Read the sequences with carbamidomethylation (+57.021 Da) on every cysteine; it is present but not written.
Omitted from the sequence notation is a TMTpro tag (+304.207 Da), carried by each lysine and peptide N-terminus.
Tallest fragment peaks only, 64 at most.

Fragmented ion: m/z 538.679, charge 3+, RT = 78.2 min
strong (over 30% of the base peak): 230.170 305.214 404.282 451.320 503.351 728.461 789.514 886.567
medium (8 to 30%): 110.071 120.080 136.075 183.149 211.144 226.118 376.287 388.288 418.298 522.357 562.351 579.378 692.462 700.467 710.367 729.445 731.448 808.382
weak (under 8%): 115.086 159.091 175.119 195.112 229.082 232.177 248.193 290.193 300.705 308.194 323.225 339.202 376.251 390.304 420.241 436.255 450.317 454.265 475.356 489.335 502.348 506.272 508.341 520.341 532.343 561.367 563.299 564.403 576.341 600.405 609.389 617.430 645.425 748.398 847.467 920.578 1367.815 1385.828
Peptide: VVPQPPLQK (near certain)
Elemental formula: C63[13C]14H130N14[15N]4O18
Calculated monoisotopic mass: 1613.0162 Da
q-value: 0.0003
Protein: SEC24 homolog B, COPII coat complex component (Sec24b, Q80ZX0)
Organism: Mus musculus
Residues whose order the peaks leave open: none
Annotated peaks:
503.351,b2
451.320,y1
886.567,y5
404.282,b1
789.514,y4
728.461,b4
305.214,intact tag
579.378,y2
562.351,y2-NH3
692.462,y3
376.287,a1
183.149,internal PL-CO
700.467,a4
226.118,internal PQ
211.144,internal PL
308.194,internal PPL
475.356,a2
436.255,internal QPPL
561.367,y2-H2O
339.202,internal PLQ
290.193,y2++
195.112,internal PP
600.405,b3

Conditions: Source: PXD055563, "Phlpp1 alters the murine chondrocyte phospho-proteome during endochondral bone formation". Species: Mus musculus. Sample conditions: material: chondrocytes; extract: total protein (unenriched); fraction: 04. Proteins were proteolysed with trypsin. Measurements were performed with Orbitrap Fusion Lumos as the instrument.